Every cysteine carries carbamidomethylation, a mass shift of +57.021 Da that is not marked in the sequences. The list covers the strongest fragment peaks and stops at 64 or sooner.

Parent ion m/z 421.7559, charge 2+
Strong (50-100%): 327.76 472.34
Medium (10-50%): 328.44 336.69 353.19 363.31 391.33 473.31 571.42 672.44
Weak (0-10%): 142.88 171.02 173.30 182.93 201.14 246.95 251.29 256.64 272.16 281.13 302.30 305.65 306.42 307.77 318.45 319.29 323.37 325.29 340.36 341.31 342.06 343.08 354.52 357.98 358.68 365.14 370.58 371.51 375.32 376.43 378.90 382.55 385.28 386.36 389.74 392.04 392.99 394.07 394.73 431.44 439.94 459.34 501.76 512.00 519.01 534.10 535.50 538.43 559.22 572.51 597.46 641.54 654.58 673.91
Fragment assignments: y3 375.32, y4 472.34, y5 571.42, y6 672.44, y6 2+ 336.69, b2 272.16, b3-H2O 353.19, b5-NH3 538.43, b6 2+ or y6-H2O 2+ 327.76, y4 13C 473.31, y5 13C 572.51
Best candidate: K(ac)TVPSVK(ac) (likely); else (ac)-KTVPSVK(ac) (unlikely)
Localization is not certain.

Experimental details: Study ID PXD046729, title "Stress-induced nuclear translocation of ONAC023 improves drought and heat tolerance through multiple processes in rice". The sample was prepared from Oryza sativa. Sample details: strain: Zhonghua 11 (japonica); material: seedlings; extract: anti-FLAG immunoprecipitation, in-gel trypsin digest. Acquired on LTQ Orbitrap Velos. Expect fragment mass errors of up to 0.5 m/z.